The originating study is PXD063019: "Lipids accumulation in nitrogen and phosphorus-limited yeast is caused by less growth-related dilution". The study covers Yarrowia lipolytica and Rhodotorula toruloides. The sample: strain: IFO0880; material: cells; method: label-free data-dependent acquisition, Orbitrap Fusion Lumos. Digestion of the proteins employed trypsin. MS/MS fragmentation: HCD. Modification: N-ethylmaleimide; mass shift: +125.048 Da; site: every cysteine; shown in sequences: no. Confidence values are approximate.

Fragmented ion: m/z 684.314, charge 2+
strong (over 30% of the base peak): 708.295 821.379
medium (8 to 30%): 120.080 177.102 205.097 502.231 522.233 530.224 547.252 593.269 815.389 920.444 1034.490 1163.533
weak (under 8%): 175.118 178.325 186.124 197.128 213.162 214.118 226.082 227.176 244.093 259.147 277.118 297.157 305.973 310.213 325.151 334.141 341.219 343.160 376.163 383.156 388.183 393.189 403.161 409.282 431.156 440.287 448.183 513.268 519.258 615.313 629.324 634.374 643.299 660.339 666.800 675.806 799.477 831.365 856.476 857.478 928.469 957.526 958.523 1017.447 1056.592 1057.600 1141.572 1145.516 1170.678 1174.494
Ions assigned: y1 +R = 175.118 | y2 +W(diox) = 393.189 | y3 +E = 522.233 | y4 +A = 593.269 | y5 +D = 708.295 | y6 +L = 821.379 | y7 +V = 920.444 | y8 +N = 1034.490 | y9 +E = 1163.533 | b2 +GF = 205.097 | b3 +E = 334.141 | b4 +N = 448.183 | b5 +V = 547.252 | b6 +L = 660.339 | y2-NH3 = 376.163 | y9-H2O = 1145.516 | b4-NH3 = 431.156 | b5-NH3 = 530.224 | a2 = 177.102 | a5 = 519.258 | prec-NH3++ = 675.806 | internal NV-CO = 186.124 | internal VL = 213.162 | internal NV = 214.118 | internal EN-H2O = 226.082 | internal EN = 244.093 | internal FE = 277.118 | internal ENV-H2O = 325.151 | internal ENV = 343.160 | F immonium = 120.080
Putative peptide: GFENVLDAEW(diox)R
Confidence: 90%
Elemental formula: C60H86N16O21
Calculated mass: 1366.6153 Da
Matched intensity: 75%
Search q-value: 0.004
Observed mass: 1366.613 Da
Residues the ladder does not order: G1-F2